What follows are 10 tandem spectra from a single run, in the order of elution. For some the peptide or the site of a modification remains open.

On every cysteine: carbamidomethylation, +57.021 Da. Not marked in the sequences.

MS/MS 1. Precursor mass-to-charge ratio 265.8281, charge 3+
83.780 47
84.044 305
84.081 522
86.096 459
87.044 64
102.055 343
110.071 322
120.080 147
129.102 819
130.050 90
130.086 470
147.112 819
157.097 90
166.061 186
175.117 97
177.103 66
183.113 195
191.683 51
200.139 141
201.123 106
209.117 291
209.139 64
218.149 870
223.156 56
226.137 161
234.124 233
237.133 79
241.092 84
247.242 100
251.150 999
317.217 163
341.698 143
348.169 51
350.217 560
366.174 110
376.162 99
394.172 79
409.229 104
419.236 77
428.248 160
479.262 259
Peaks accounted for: 84.044 immonium E-H2O; 84.081 immonium K-NH3; 86.096 immonium L/I; 102.055 immonium E; 110.071 immonium H; 129.102 y1-H2O; 130.086 y1-NH3; 147.112 y1; 200.139 y2-H2O; 201.123 y2-NH3; 209.139 int(HV-CO); 218.149 y2; 223.156 a2; 237.133 int(HV); 251.150 b2; 317.217 y3; 341.698 y6(2+); 348.169 int(HVE-H2O); 350.217 b3; 366.174 int(HVE); 428.248 y4-H2O; 479.262 b4
Possible identities:
1. LHVEVAK	99%
Elemental formula: C36H62N10O10
Theoretical neutral mass: 794.4650 Da
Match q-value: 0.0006
Observed mass: 794.462 Da

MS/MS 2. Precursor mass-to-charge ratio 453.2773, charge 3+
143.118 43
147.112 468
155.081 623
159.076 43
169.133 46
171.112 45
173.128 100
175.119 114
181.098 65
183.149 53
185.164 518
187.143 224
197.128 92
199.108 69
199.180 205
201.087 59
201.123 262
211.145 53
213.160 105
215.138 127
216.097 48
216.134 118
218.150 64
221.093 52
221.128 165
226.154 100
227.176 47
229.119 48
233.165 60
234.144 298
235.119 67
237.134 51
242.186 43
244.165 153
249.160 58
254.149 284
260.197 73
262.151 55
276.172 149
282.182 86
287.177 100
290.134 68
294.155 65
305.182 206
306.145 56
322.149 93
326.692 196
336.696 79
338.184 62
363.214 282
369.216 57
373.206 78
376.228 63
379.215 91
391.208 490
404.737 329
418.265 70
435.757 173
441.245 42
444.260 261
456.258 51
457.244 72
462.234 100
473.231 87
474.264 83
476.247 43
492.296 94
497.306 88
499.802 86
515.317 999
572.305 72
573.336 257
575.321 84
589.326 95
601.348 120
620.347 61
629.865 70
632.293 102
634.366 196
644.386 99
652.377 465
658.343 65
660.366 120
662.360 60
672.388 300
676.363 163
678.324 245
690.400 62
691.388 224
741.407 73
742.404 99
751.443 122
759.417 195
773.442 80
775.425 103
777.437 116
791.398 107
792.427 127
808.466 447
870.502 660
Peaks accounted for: 147.112 y1; 185.164 a2; 201.123 y2-NH3; 213.160 b2; 218.150 y2; 435.757 y8(2+); 456.258 y4-H2O; 457.244 y4-NH3; 474.264 y4; 499.802 y9(2+); 573.336 y5; 773.442 y7; 870.502 y8
Possible identities:
1. VIFKPTVVQQAK	99%
Elemental formula: C64H108N16O16
Theoretical neutral mass: 1356.8129 Da
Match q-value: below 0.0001
Observed mass: 1356.810 Da

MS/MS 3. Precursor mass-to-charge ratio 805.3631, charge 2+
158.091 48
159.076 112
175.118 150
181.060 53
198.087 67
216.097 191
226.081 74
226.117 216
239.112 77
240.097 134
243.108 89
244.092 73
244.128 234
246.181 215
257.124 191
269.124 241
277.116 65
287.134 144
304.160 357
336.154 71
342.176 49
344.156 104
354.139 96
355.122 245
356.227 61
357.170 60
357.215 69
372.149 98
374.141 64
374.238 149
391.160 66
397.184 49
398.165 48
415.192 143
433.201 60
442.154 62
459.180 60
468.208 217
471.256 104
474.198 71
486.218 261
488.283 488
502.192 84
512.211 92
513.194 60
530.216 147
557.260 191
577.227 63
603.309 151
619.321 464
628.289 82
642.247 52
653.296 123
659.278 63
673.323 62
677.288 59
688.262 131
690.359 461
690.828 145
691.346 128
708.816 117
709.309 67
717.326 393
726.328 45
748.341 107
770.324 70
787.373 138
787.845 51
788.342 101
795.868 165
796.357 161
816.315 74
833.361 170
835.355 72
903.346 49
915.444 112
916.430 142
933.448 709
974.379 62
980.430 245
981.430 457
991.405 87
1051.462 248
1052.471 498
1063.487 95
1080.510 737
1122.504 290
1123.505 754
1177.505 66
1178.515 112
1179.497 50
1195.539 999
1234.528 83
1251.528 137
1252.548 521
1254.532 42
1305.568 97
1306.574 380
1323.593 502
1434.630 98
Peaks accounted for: 159.076 b2; 198.087 int(SQ-H2O); 216.097 int(SQ); 243.108 int(NQ); 244.092 int(QD); 246.181 y2; 257.124 int(QQ); 269.124 b3-H2O; 277.116 int(FE); 287.134 b3; 342.176 int(NQV); 344.156 int(SQQ); 356.227 y3-H2O; 357.215 y3-NH3; 372.149 int(QQD); 374.238 y3; 391.160 int(QDF); 397.184 b4-H2O; 398.165 b4-NH3; 415.192 b4; 459.180 int(SQQD); 471.256 y4-NH3; 488.283 y4; 512.211 b5-H2O; 513.194 b5-NH3; 530.216 b5; 619.321 y5; 653.296 y11-H2O(2+); 659.278 b6-H2O; 677.288 b6; 690.359 y6; 717.326 y12-H2O(2+); 726.328 y12(2+); 787.373 y7-NH3; 796.357 precursor-H2O(2+); 903.346 b8-NH3; 933.448 y8; 974.379 b9-NH3; 991.405 b9; 1063.487 y9-NH3; 1080.510 y9; 1178.515 y10-NH3; 1195.539 y10; 1306.574 y11-NH3; 1323.593 y11; 1434.630 y12-NH3
Possible identities:
1. ASQQDFENAMNQVK	99%
Elemental formula: C66H104N20O25S
Theoretical neutral mass: 1608.7202 Da
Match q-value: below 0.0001
Observed mass: 1608.712 Da

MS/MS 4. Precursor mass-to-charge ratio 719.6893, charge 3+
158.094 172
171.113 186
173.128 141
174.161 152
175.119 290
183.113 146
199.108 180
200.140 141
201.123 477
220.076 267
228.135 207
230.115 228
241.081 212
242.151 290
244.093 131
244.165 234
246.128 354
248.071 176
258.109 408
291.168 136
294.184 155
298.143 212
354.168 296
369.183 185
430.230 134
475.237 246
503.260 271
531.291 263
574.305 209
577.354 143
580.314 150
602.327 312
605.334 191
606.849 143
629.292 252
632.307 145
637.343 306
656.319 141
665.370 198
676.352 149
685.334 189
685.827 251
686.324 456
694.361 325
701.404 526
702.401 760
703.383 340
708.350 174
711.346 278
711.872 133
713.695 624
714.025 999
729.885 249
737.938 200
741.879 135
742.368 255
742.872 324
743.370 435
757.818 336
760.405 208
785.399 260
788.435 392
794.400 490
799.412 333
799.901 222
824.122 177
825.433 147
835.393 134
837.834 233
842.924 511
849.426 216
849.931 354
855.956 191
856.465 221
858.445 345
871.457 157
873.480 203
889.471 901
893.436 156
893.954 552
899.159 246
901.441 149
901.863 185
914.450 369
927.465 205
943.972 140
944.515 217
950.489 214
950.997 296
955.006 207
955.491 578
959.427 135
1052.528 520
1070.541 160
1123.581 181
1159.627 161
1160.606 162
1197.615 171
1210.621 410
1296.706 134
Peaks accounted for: 158.094 y1-NH3; 175.119 y1; 230.115 a2; 241.081 b2-NH3; 258.109 b2; 354.168 b3-NH3; 503.260 y4; 580.314 y10(2+); 632.307 y5; 665.370 y12(2+); 713.695 precursor-H2O(3+); 714.025 precursor-NH3(3+); 729.885 y13(2+); 743.370 y6-NH3; 760.405 y6; 785.399 y14-H2O(2+); 794.400 y14(2+); 849.426 y15-H2O(2+); 849.931 y15-NH3(2+); 856.465 y7-NH3; 858.445 y15(2+); 873.480 y7; 893.954 y16(2+); 944.515 y8; 950.489 y17(2+); 950.997 y17(2+) iso1; 1159.627 y10
Possible identities:
1. QELAQEEGISQALKEEAQR	90%
Elemental formula: C89H149N27O35
Theoretical neutral mass: 2156.0709 Da
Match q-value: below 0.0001
Observed mass: 2156.046 Da

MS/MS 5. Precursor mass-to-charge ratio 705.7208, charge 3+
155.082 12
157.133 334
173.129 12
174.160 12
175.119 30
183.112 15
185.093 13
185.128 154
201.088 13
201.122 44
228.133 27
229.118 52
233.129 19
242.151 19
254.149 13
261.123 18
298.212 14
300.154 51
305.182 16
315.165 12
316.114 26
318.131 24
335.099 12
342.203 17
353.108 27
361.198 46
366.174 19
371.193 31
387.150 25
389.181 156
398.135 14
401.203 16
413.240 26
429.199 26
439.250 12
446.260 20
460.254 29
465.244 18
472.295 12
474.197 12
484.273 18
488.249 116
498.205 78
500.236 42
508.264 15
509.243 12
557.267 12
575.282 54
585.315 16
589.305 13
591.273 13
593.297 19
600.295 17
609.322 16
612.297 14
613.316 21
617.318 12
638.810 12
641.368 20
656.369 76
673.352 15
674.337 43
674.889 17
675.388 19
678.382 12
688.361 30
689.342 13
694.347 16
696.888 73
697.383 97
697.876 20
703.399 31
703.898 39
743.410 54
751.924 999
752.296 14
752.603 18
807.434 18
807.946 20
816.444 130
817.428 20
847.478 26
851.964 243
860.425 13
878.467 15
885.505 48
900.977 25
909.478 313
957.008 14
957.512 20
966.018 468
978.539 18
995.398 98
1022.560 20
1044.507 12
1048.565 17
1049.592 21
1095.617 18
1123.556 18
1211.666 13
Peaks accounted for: 155.082 int(PG); 157.133 a2; 173.129 int(SI-CO); 175.119 y1; 183.112 int(SI-H2O); 185.093 int(PS); 185.128 b2; 201.088 int(AE); 201.122 int(SI); 228.133 y4-NH3(2+); 229.118 int(LD); 242.151 int(LQ); 298.212 b3; 300.154 int(LDA); 316.114 int(DAE); 342.203 int(ILD); 413.240 b4; 429.199 int(LDAE); 484.273 b5; 613.316 b6; 656.369 y6; 674.889 y12(2+); 675.388 y12(2+) iso1; 703.399 y13(2+); 703.898 y13(2+) iso1; 743.410 y14-NH3(2+); 751.924 y14(2+); 807.434 y15-H2O(2+); 816.444 y15(2+); 851.964 y16(2+); 909.478 y17(2+); 957.008 y18-H2O(2+); 957.512 y18-NH3(2+); 966.018 y18(2+); 1022.560 y19(2+); 1095.617 y10
Possible identities:
1. AILDAEPGPRPTLQPSPSIR	99%
Elemental formula: C93H155N27O29
Theoretical neutral mass: 2114.1484 Da
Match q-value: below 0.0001
Observed mass: 2114.141 Da

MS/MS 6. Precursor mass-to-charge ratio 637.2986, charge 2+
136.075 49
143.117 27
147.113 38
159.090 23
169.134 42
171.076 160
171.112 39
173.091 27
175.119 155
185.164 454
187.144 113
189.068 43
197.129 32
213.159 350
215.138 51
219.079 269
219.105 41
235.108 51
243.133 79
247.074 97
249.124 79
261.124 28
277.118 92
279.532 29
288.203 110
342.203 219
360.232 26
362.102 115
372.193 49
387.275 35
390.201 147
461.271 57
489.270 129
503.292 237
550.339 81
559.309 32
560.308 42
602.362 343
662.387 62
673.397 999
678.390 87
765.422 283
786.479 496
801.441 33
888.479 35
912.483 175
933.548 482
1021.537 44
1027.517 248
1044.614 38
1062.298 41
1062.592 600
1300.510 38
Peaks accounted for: 136.075 immonium Y; 175.119 y1; 219.079 a2; 247.074 b2; 288.203 y2; 362.102 b3; 387.275 y3; 550.339 y4; 678.390 y5; 765.422 y6; 912.483 y7; 1027.517 y8
Possible identities:
1. DMDFSQYVIR	99%
Elemental formula: C56H84N14O18S
Theoretical neutral mass: 1272.5809 Da
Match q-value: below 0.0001
Protein match: RNA cytidine acetyltransferase (Nat10, G3GYY4)
Observed mass: 1272.583 Da
Likely also present: VLEFIAVSQLR (2+, m/z 637.87): 213.159 b2; 342.203 b3; 489.270 b4; 503.292 y4; 602.362 y5; 673.397 y6; 786.479 y7; 933.548 y8; 1062.592 y9

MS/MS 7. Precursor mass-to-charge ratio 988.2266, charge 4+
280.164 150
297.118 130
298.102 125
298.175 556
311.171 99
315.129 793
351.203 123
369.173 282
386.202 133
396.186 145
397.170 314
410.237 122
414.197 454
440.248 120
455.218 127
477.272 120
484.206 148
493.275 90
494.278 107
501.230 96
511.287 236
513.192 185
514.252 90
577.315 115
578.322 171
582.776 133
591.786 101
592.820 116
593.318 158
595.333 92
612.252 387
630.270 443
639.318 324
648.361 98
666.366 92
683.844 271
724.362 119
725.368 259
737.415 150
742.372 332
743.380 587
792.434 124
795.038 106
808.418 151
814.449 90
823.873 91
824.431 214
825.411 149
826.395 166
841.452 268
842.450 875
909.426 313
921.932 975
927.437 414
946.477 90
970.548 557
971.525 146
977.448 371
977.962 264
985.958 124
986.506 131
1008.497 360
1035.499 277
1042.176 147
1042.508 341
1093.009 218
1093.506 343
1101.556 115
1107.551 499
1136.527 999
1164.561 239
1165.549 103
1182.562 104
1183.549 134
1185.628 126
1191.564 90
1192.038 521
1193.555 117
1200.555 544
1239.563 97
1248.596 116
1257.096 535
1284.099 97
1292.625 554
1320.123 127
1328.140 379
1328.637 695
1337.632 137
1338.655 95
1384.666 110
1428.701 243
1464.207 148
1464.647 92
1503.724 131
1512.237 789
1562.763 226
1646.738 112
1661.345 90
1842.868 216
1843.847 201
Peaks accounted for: 280.164 int(PVT-H2O); 297.118 b3-H2O; 298.102 b3-NH3; 298.175 int(PVT); 315.129 b3; 386.202 a4; 396.186 b4-H2O; 397.170 b4-NH3; 414.197 b4; 440.248 int(PASLA); 484.206 b5-NH3; 501.230 b5; 511.287 int(PASLAA); 630.270 b6; 823.873 y14(2+); 826.395 b8; 909.426 b9-H2O; 921.932 y16(2+); 927.437 b9; 977.448 y17-NH3(2+); 985.958 y17(2+); 1008.497 y28(3+); 1035.499 y18(2+); 1042.176 y29(3+); 1042.508 y29(3+) iso1; 1093.009 y19(2+); 1093.506 y19(2+) iso1; 1107.551 y31(3+); 1136.527 y20(2+); 1164.561 b12-H2O; 1182.562 b12; 1192.038 y21-NH3(2+); 1200.555 y21(2+); 1257.096 y22(2+); 1284.099 y23-NH3(2+); 1292.625 y23(2+); 1328.140 y24(2+); 1328.637 y24(2+) iso1; 1337.632 y11; 1384.666 y25(2+); 1503.724 y28-NH3(2+); 1512.237 y28(2+); 1562.763 y29(2+); 1646.738 y14; 1842.868 y16
Possible identities:
1. QDAVSEPVTPASLAALQSDVQPVGHDYVEEVRNDEGK	99%
Elemental formula: C168H265N47O63
Theoretical neutral mass: 3948.8977 Da
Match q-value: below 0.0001
Protein match: Zinc finger RNA-binding protein (Zfr, A0A9J7JD48)
Observed mass: 3948.877 Da

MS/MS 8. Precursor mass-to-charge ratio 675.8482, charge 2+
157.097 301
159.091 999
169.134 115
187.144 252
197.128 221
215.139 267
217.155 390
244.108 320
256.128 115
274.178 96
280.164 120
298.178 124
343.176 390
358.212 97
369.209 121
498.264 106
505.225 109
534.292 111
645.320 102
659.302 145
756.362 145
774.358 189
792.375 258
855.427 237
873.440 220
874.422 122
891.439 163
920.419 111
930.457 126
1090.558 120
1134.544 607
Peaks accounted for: 157.097 int(GV); 159.091 immonium W; 187.144 a2; 197.128 b2-H2O; 215.139 b2; 217.155 y2; 244.108 int(WG); 274.178 y3; 298.178 b3-H2O; 343.176 int(VWG); 369.209 b4-H2O; 534.292 b5; 645.320 b6-H2O; 774.358 b7-H2O; 792.375 b7; 873.440 b8-H2O; 891.439 b8; 1134.544 b10
Possible identities:
1. LTTAFEEVWGVV	99%
Elemental formula: C64H95N13O19
Theoretical neutral mass: 1349.6867 Da
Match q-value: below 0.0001
Protein match: 18S rRNA (pseudouridine(1248)-N1)-methyltransferase (Emg1, G3GUQ7)
Observed mass: 1349.682 Da

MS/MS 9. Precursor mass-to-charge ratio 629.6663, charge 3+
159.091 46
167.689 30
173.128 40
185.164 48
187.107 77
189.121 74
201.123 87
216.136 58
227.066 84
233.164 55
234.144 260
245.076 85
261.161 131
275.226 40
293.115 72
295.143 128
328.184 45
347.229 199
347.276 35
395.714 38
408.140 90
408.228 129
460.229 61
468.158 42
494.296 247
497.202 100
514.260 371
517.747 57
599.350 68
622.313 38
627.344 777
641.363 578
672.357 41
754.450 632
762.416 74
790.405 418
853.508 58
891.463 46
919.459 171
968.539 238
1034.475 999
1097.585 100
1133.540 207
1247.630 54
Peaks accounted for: 173.128 int(LS-CO); 201.123 int(LS); 216.136 y2-H2O; 227.066 int(ED-H2O); 233.164 int(LF-CO); 234.144 y2; 245.076 int(ED); 261.161 int(LF); 293.115 int(YE); 295.143 int(FF); 328.184 int(DVL); 347.229 y3; 395.714 b6(2+); 408.140 int(YED); 408.228 int(LFF); 460.229 b7(2+); 494.296 y4; 514.260 b4; 517.747 b8(2+); 599.350 a5; 622.313 y10-NH3(2+); 627.344 b5; 641.363 y5; 754.450 y6; 762.416 a6; 790.405 b6; 853.508 y7; 919.459 b7; 968.539 y8; 1034.475 b8; 1097.585 y9; 1133.540 b9
Possible identities:
1. DRLEIYEDVLFFLSK	99%
Elemental formula: C89H135N19O26
Theoretical neutral mass: 1885.9826 Da
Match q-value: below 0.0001
Observed mass: 1885.977 Da

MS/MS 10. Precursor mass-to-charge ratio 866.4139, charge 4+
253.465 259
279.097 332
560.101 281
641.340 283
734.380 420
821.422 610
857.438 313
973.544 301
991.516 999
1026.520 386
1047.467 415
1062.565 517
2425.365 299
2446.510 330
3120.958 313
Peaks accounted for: 821.422 y8; 1047.467 b9; 1062.565 y11
Possible identities:
1. AVDEELFNEYQFSVDQLMELAGLSCATAIAK	60%
2. another sequence or form	40%
Observed mass: 3461.626 Da

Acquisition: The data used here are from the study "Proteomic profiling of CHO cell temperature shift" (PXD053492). In terms of species, the sample is from Cricetulus griseus. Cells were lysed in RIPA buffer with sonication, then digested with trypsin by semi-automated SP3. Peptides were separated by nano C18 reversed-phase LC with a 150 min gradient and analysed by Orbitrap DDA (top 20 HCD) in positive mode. Recorded for this sample: strain: CHO-K1 (monoclonal antibody producing); material: cells; medium: SFM-II; treatment: 37 °C (no shift). The sample was digested using trypsin. Instrument: Orbitrap Eclipse (fragmentation by HCD).